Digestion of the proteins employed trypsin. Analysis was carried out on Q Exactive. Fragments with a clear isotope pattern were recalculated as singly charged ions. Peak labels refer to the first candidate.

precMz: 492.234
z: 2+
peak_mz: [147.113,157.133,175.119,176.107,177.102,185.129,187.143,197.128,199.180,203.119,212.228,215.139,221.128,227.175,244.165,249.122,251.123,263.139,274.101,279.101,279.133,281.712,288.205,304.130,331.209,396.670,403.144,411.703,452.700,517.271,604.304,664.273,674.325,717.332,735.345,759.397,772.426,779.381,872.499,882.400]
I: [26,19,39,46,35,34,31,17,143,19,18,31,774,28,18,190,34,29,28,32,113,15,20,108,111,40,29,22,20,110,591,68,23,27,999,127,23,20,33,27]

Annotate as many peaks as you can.
y1 (175.12), a2 (221.13), b2 (249.12), internal SGE (274.10), y3 (331.21), y5 (517.27), y6 (604.30), y7-H2O (717.33), y7 (735.35)

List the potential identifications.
{"TFMSGEVGR": "99%"}